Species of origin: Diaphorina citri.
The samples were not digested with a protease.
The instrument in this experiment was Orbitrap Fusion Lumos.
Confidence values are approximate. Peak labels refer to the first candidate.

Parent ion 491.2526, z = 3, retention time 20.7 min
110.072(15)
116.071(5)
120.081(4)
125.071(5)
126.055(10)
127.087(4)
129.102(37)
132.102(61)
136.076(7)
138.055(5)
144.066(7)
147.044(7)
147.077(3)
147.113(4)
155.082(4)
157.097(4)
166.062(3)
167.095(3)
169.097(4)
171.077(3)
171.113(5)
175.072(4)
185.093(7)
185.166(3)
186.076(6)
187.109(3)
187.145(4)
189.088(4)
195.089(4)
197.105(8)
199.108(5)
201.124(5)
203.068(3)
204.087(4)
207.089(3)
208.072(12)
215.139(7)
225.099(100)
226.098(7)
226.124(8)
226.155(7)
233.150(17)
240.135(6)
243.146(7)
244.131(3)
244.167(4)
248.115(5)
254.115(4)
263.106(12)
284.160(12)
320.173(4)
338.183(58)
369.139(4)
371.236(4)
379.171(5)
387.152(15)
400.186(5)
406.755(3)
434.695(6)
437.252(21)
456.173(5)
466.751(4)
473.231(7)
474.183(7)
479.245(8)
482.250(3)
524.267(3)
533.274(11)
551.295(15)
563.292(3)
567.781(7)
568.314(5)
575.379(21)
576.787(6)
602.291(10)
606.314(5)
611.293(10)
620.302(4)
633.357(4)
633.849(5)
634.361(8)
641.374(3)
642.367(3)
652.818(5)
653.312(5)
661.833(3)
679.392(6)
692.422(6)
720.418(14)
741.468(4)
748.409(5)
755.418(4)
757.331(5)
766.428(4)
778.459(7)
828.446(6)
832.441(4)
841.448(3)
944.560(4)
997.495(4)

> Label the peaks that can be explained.
132.102	y1+
233.150	y2+
567.781	y11++
225.099	b2+
338.183	b3+
437.252	b4+
551.295	b5+
679.392	b6+
533.274	b10++
576.787	b11++
620.302	b12++
215.139	y2-H2O+
207.089	b2-H2O+
320.173	b3-H2O+
466.751	b9-H2O++
524.267	b10-H2O++
611.293	b12-H2O++
197.105	a2+
147.077	int SS-CO
157.097	int PS-CO
171.077	int ST-H2O
175.072	int SS
185.093	int PS
189.088	int ST
203.068	int SD
226.155	int KP
243.146	int NK
387.152	int PSSD
474.183	int PSSDS
110.072	Imm-H

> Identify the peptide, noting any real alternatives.
1) SHLVNKPSSDSSTL (high, 98%)

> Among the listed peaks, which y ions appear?
y1, y2 and y11.